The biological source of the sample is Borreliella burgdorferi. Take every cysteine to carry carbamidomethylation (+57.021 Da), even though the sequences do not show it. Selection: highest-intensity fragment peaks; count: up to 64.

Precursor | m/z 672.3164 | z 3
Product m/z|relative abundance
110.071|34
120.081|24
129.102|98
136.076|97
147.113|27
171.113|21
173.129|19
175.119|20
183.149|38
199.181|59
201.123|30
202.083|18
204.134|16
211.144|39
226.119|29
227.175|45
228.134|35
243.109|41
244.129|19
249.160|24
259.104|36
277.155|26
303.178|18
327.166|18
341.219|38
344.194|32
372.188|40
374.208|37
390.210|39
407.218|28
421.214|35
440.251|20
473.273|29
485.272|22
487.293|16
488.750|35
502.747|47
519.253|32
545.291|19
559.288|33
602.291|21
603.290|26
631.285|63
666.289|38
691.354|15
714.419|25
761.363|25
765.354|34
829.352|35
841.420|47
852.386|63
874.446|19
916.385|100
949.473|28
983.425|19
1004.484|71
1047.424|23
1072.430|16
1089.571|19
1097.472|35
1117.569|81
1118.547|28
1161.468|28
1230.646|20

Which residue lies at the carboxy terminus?
Arginine, R.

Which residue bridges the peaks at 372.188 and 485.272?
The step is 113.084; leucine or isoleucine (L/I) has residue mass 113.084 and matches it.

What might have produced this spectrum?
GSNILLGAQNMSYM[Oxidation]ESGAR
Match probability: 99%
Next best: none found

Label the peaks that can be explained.
- 136.076: Y immonium
- 175.119: y1
- 259.104: b3
- 303.178: y3
- 341.219: internal NIL
- 344.194: a4
- 372.188: b4
- 390.210: y4
- 485.272: b5
- 519.253: y5
- 602.291: y6-CH4SO
- 666.289: y6
- 765.354: y7-CH4SO
- 829.352: y7
- 852.386: y8-CH4SO
- 916.385: y8
- 983.425: y9-CH4SO
- 1047.424: y9
- 1097.472: y10-CH4SO
- 1161.468: y10